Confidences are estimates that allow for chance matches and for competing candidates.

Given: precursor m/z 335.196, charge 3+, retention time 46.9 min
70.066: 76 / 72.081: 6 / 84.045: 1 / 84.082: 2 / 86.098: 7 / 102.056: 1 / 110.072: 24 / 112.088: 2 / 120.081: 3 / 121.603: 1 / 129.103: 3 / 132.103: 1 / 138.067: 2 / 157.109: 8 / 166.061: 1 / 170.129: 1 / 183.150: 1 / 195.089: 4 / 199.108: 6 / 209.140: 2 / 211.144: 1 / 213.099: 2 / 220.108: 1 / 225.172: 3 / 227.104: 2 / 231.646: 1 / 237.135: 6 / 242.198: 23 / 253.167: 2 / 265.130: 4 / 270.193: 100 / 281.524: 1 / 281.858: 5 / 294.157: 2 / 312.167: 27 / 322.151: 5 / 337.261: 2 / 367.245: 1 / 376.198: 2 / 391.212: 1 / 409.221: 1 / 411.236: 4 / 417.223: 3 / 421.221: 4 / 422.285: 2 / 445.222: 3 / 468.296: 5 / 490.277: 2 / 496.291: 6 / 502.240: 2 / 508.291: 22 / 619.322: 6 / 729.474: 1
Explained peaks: 312.17: y3 +HGV; 411.24: y4 +V; 508.29: y5 +P; 270.19: b2 +RL; 367.25: b3 +P; 496.29: b4 +E; 294.16: y3-H2O; 619.32: y6-H2O; 253.17: b2-NH3; 242.20: a2; 468.30: a4; 183.15: int LP-CO; 195.09: int HG; 199.11: int PE-CO; 209.14: int VH-CO; 211.14: int LP; 227.10: int PE; 237.14: int VH; 391.21: int PVHG; 70.07: imm P; 72.08: imm V; 84.05: imm E-H2O; 86.10: imm L/I; 102.06: imm E; 110.07: imm H; 112.09: imm R-NH3
Possible sequences:
1. RLPEPVHGV (99%)
Mods: none
Molecular formula: C45H74N14O12
Calculated mass: 1002.5611 Da
Bonds covered: 5 of 8
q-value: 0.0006
Organism: Homo sapiens
Measured neutral mass: 1002.566 Da
Residues whose order the peaks leave open: R1-L2, H7-V9

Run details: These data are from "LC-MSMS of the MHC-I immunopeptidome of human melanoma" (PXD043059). In terms of species, the sample is from Homo sapiens. The sample: extract: MHC class I immunoprecipitated peptides. Protease: none. Which instrument? orbitrap.